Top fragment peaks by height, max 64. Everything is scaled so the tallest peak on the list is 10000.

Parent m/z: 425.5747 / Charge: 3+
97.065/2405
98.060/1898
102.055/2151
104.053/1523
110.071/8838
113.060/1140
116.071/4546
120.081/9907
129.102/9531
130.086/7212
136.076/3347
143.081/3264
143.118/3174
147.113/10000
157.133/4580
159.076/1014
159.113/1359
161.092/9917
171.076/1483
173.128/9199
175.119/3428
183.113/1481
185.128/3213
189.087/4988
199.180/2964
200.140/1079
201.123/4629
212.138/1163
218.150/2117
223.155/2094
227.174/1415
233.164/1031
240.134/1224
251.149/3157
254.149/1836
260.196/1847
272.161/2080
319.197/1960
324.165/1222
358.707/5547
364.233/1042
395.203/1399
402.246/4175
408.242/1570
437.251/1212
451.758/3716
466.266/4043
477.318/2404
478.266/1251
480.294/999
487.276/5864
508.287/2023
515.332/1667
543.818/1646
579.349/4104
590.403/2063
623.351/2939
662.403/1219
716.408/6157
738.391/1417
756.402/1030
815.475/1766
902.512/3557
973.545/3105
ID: TSLASVHLFTAK
Assignment confidence: near certain, 99%
Mods: none
Molecular formula: C58H95N15O17
Calculated mass: 1273.7030 Da
Intensity explained: 66%
Bond coverage: 10 of 11
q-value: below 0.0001
Precursor neutral mass: 1273.702 Da
Fragment assignments:
ion	m/z
y1 +K	147.113
y2 +A	218.150
y3 +T	319.197
y4 +F	466.266
y5 +L	579.349
y6 +H	716.408
y6 2+	358.707
y7 +V	815.475
y7 2+	408.242
y8 +S	902.512
y8 2+	451.758
y9 +A	973.545
y9 2+	487.276
y10 2+ +L	543.818
b2 +TS	189.087
y1-H2O	129.102
y1-NH3	130.086
y2-H2O	200.140
y2-NH3	201.123
b2-H2O	171.076
a2	161.092
internal-LA-CO	157.133
internal-AS	159.076
internal-LA	185.128
internal-HL-CO	223.155
internal-HL	251.149
internal-SLA-H2O	254.149
internal-SLA	272.161
internal-SVH	324.165
internal-ASVH	395.203
internal-SVHL	437.251
imm H	110.071
imm F	120.081

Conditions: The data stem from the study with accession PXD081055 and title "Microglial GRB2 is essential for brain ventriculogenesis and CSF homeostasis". The origin of the sample is Mus musculus. The digesting enzyme was trypsin. Tandem mass spectra were obtained on Q Exactive Plus by means of HCD fragmentation.